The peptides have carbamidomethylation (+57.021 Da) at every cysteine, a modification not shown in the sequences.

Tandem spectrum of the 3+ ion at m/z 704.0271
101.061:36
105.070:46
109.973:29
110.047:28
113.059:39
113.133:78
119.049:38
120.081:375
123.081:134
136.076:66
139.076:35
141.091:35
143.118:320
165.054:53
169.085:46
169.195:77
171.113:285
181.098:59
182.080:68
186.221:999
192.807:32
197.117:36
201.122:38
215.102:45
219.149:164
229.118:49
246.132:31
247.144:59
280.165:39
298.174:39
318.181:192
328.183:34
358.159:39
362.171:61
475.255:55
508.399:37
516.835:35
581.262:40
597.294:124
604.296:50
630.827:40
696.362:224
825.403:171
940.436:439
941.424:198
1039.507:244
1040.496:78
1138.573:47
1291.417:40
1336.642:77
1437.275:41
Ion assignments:
y8: 940.44
imm F: 120.08
a2: 143.12
b2: 171.11
y9: 1039.51
y6: 696.36
b3: 318.18
y7: 825.40
internal VF-28: 219.15
y5: 597.29
y1: 182.08
imm Y: 136.08
internal FVD: 362.17
internal VF: 247.14
internal FVDL: 475.26
internal DL: 229.12
y10: 1138.57
internal VD: 215.10
internal DLE: 358.16
internal PTV-18: 280.17
internal PTV: 298.17
internal TV: 201.12
Proposed peptide: AVFVDLEPTVVDEVRTGTY (prob. 99%)
Elemental formula: C95H148N22O32; Intensity explained: 56%; Cleavages seen: 9 of 18; Measured neutral mass: 2109.059 Da; Residues whose order the peaks leave open: A1-V2, V4-T9, R15-T18

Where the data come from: The biological material was derived from Homo sapiens. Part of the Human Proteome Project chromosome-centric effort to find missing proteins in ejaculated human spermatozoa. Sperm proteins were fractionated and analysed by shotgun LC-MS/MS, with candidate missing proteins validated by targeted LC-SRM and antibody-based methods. Fragmentation was carried out by HCD.